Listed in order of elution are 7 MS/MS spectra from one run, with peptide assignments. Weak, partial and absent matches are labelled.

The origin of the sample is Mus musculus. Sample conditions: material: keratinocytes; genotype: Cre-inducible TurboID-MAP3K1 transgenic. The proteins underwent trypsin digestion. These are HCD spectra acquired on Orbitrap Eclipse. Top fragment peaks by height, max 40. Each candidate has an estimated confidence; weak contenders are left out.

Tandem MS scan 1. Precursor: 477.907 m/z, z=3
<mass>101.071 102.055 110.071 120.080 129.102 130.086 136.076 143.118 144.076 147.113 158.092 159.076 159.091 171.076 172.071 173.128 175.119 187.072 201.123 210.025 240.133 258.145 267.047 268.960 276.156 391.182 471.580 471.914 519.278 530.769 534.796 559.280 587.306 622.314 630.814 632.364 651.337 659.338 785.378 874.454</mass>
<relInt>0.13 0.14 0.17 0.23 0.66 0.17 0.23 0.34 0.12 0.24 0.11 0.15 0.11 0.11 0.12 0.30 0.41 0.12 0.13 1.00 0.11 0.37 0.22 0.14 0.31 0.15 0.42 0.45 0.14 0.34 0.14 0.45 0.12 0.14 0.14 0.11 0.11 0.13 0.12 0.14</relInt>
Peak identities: no assignments
Leading candidate: no reliable match

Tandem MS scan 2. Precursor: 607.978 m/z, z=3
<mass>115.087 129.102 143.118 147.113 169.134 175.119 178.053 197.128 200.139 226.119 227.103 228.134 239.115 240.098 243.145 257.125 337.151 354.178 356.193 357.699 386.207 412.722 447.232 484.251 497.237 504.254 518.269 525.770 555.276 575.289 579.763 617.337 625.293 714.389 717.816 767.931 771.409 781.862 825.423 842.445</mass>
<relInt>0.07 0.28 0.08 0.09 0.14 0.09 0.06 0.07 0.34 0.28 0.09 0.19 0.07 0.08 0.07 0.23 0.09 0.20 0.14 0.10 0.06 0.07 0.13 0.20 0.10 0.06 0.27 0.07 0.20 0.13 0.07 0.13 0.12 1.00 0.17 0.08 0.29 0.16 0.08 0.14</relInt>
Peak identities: 169.134 int. PV-CO, 175.119 y1, 197.128 int. PV, 200.139 a2, 226.119 int. QP, 228.134 b2, 257.125 int. QQ, 354.178 int. QQP, 356.193 b3, 357.699 y7++, 412.722 y8-H2O++, 447.232 y4, 484.251 b4, 497.237 int. PSSPQ, 518.269 y5, 525.770 y10-NH3++, 617.337 y6, 625.293 int. PSSPQQ, 714.389 y7, 825.423 y8-NH3, 842.445 y8
Leading candidate: (cam)-AVQQPSSPQQPVAGSQR (medium, 75%)

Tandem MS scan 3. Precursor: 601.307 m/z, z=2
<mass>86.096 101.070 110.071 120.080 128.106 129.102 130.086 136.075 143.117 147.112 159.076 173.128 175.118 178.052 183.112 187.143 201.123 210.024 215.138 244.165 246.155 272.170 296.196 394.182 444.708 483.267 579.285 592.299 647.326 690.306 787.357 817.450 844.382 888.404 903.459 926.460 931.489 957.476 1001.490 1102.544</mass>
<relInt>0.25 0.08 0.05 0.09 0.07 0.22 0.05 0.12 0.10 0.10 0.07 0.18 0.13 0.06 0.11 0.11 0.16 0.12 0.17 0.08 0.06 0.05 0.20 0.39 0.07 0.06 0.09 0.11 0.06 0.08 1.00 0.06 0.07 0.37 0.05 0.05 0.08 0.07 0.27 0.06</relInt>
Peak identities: 86.096 imm L/I, 173.128 a2, 175.118 y1, 183.112 b2-H2O, 187.143 int. TL-CO, 201.123 b2, 215.138 int. TL, 246.155 y2, 296.196 b3-H2O, 394.182 y6++, 444.708 y7++, 592.299 precursor-H2O++, 690.306 y5, 787.357 y6, 888.404 y7, 1001.490 y8, 1102.544 y9
Leading candidate: VTLTPE(cam)EEAR (very low, 25%); or VTLTPEE(cam)EAR (very low, 25%); or VTLTPEEE(cam)AR (very low, 25%)
The doubt is over which residue is modified.

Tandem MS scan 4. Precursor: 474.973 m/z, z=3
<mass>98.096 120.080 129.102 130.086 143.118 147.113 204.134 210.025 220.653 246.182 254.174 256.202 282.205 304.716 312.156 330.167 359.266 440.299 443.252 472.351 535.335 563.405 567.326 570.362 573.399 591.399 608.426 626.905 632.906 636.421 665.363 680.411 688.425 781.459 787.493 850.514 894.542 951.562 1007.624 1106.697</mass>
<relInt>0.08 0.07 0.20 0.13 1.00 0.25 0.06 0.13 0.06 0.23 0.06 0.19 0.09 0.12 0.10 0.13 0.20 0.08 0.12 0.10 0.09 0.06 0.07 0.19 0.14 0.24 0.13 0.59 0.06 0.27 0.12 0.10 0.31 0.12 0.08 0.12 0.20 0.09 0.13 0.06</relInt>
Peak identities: 129.102 y1-H2O, 130.086 y1-NH3, 143.118 a1, 147.113 y1, 220.653 b3++, 246.182 y2, 256.202 a2, 312.156 int. DTI-H2O, 330.167 int. DTI, 359.266 y3, 440.299 b3, 443.252 int. DTIL, 472.351 y4, 570.362 y10++, 573.399 y5, 608.426 a5, 626.905 y11++, 636.421 b5, 688.425 y6, 787.493 y7, 850.514 b7, 951.562 b8
Leading candidate: (cam)-LLRPVVDTILVK (fairly high, 85%)

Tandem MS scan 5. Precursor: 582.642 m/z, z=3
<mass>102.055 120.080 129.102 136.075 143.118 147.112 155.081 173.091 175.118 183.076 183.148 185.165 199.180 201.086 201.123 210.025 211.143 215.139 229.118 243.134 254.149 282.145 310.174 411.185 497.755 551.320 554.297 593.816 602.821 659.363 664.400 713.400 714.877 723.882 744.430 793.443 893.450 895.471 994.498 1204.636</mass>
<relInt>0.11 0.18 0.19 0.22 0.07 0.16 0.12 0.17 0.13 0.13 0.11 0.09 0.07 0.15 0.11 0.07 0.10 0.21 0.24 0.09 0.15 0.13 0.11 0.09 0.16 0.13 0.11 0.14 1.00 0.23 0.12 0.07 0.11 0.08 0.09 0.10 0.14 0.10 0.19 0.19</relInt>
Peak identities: 102.055 a1, 120.080 imm F, 129.102 y1-H2O, 136.075 imm Y, 147.112 y1, 173.091 a2, 183.076 b2-H2O, 183.148 int. LP-CO, 201.086 b2, 201.123 int. VE-CO, 211.143 int. LP, 215.139 int. LT, 229.118 int. VE, 243.134 int. EL, 282.145 b3-H2O, 310.174 y2, 411.185 b4-H2O, 497.755 y7++, 554.297 y8++, 593.816 y9-H2O++, 602.821 y9++, 659.363 y10++, 714.877 y11-H2O++, 723.882 y11++, 893.450 y6, 994.498 y7, 1204.636 y9
Leading candidate: EAVELPLTH(cam)FELYK (low, 45%); or EAVELPLTHFE(cam)LYK (very low, 30%)
The doubt is over which residue is modified.

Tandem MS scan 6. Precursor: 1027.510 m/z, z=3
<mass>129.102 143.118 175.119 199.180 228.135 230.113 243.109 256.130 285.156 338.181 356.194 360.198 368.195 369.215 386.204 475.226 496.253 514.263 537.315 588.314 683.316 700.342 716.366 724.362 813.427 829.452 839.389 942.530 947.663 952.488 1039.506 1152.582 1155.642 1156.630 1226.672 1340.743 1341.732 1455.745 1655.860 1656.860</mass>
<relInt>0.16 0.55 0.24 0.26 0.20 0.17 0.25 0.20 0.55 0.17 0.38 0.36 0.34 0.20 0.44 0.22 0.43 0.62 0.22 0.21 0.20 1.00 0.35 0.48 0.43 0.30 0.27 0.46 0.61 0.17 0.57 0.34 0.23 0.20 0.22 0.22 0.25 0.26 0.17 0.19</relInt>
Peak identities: no assignments
Leading candidate: unassigned

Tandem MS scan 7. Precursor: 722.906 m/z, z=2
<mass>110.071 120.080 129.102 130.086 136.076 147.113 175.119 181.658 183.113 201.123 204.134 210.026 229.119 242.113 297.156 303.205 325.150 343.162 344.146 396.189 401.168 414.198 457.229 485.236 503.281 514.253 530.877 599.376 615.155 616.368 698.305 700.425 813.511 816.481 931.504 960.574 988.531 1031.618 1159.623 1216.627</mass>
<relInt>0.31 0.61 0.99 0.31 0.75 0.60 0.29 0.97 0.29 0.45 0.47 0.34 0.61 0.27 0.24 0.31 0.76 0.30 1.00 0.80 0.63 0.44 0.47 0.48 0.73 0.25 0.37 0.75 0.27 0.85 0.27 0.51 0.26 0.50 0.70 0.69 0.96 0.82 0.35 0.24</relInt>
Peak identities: 120.080 imm F, 129.102 y1-H2O, 130.086 y1-NH3, 147.113 y1, 242.113 b2, 325.150 b3-H2O, 343.162 b3, 396.189 b4-H2O, 414.198 b4, 485.236 b5, 599.376 y5, 700.425 y6, 813.511 y7, 960.574 y8, 1031.618 y9
Leading candidate: (fo)-VNTAAFLTPLELK (fairly high, 90%)